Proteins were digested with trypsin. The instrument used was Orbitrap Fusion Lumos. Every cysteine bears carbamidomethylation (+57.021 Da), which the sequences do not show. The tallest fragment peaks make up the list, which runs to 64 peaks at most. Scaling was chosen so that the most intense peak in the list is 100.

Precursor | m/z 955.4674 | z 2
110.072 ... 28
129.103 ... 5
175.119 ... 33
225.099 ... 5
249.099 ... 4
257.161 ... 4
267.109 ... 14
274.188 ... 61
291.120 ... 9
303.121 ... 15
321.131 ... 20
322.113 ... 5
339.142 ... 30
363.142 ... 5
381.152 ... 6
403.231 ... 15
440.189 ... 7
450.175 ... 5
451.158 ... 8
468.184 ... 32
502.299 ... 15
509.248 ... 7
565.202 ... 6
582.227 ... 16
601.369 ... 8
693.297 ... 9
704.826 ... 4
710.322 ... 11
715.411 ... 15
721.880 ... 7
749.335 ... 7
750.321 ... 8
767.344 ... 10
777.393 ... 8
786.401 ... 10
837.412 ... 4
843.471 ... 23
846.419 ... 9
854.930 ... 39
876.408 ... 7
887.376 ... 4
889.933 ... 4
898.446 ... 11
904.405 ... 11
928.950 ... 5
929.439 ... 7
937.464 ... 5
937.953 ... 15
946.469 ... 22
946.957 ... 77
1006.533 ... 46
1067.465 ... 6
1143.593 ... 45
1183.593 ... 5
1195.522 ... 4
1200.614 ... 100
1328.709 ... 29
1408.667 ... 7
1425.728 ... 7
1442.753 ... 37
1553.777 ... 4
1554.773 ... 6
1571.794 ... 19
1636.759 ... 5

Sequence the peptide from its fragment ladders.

With m/z 955.4674 and charge 2+, the precursor has a neutral mass of 1908.920 Da.

Reading the y ions from the C-terminus, with water plus a proton (19.018) as the start:
y1 175.119: +156.101 = R
y2 274.188: +99.069 = V
y3 403.231: +129.043 = E
y4 502.299: +99.068 = V
y5 601.369: +99.070 = V
y6 715.411: +114.042 = N
y7 843.471: +128.060 = Q
y8 1006.533: +163.062 = Y
y9 1143.593: +137.060 = H
y10 1200.614: +57.021 = G
y11 1328.709: +128.095 = K
y12 1442.753: +114.044 = N
y13 1571.794: +129.041 = maybe E
MH+ minus the last y ion: 338.13 = a gap (residues unknown)

Starting from a proton (1.007), the b series reads from the N-terminus:
b(n) 339.142: +338.135 = a gap (residues unknown)
b(n) 468.184: +129.042 = maybe E
b(n) 582.227: +114.043 = N
b(n) 710.322: +128.095 = K
b(n) 767.344: +57.022 = G
b(n) 904.405: +137.061 = H
b(n) 1067.465: +163.060 = Y
b(n) 1195.522: +128.057 = Q
b(n) 1636.759: +441.237 = a gap (residues unknown)
MH+ less water exceeds the last b ion by 255.16, corresponding to tentatively R + V, order unknown

From these steps alone: <gap 338.135><gap 129.042>NKGHYQNVVEVR.

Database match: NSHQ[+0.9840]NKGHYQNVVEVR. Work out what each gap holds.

- NSH: calculated 338.134, observed 338.135
- Q[+0.9840]: calculated 129.043, observed 129.042
Total: 1908.919 Da calculated, 1908.920 Da from the precursor.

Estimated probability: 0.99
Peak assignments: 175.119 is y1, 274.188 is y2, 403.231 is y3, 502.299 is y4, 601.369 is y5, 715.411 is y6, 843.471 is y7, 1006.533 is y8, 1143.593 is y9, 1200.614 is y10, 1328.709 is y11, 1442.753 is y12, 721.880 is y12^2, 1571.794 is y13, 786.401 is y13^2, 854.930 is y14^2, 898.446 is y15^2, 339.142 is b3, 468.184 is b4, 582.227 is b5, 710.322 is b6, 767.344 is b7, 904.405 is b8, 1067.465 is b9, 1195.522 is b10, 704.826 is b12^2, 1636.759 is b14, 257.161 is y2-NH3, 1183.593 is y10-NH3, 1425.728 is y12-NH3, 1553.777 is y13-H2O, 1554.773 is y13-NH3, 777.393 is y13-H2O^2, 846.419 is y14-NH3^2, 889.933 is y15-NH3^2, 321.131 is b3-H2O, 322.113 is b3-NH3, 450.175 is b4-H2O, 451.158 is b4-NH3, 565.202 is b5-NH3, 693.297 is b6-NH3, 749.335 is b7-H2O, 750.321 is b7-NH3, 887.376 is b8-NH3, 440.189 is a4, 876.408 is a8, 946.469 is precursor-H2O^2, 946.957 is precursor-NH3^2, 225.099 is internal SH, 267.109 is internal HQ[+0.9840], 381.152 is internal HQ[+0.9840]N, 509.248 is internal HQ[+0.9840]NK, 110.072 is imm. H